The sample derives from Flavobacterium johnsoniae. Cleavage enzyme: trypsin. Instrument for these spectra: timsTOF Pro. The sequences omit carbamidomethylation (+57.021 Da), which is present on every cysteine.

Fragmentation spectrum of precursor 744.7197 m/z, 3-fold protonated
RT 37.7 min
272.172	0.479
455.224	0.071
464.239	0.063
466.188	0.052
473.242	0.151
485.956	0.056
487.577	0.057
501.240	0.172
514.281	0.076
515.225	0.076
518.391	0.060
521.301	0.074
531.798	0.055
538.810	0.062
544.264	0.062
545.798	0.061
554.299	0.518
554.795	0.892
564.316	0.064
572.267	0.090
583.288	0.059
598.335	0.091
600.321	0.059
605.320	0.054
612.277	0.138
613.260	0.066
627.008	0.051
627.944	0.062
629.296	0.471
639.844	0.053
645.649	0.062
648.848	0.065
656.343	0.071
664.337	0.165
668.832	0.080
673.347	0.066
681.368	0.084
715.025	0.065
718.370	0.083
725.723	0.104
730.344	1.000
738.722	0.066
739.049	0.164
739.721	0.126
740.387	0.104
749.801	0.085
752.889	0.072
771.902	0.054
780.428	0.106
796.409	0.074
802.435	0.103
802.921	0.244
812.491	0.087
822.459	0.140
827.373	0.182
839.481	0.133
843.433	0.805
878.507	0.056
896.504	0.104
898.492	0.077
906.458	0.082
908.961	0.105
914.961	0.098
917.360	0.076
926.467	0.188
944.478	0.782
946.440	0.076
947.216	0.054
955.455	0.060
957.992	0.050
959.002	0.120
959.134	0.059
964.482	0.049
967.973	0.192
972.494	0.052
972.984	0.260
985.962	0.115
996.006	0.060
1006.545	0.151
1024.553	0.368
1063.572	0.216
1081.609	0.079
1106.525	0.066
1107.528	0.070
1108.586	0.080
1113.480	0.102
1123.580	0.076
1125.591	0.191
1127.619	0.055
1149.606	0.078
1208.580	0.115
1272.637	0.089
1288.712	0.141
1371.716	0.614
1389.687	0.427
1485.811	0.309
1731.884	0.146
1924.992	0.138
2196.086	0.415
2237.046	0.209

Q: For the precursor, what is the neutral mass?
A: The neutral mass is 2231.137 Da, from (m/z − 1.00728) × 3.

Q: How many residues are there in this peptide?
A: 19 residues.

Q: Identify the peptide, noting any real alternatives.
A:
- QIVHTFLGQTYTLTQNDPR: 0.99

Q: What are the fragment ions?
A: y(2) at 272.172, y(8)-NH3²⁺ at 464.239, y(4) at 501.240, b(10)-H2O²⁺ at 554.299, b(10)-NH3²⁺ at 554.795, y(5)-NH3 at 612.277, y(5) at 629.296, y(17)³⁺ at 664.337, y(11)²⁺ at 668.832, y(6) at 730.344, precursor-H2O³⁺ at 738.722, precursor-NH3³⁺ at 739.049, b(14)²⁺ at 802.435, b(7)-NH3 at 822.459, b(7) at 839.481, y(7) at 843.433, b(8) at 896.504, b(16)-NH3²⁺ at 914.961, y(8)-H2O at 926.467, y(8) at 944.478, b(17)-NH3²⁺ at 972.494, y(17)²⁺ at 996.006, b(9)-H2O at 1006.545, b(9) at 1024.553, y(9) at 1107.528, b(10)-NH3 at 1108.586, b(10) at 1125.591, y(10) at 1208.580, b(12)-H2O at 1371.716, b(15) at 1731.884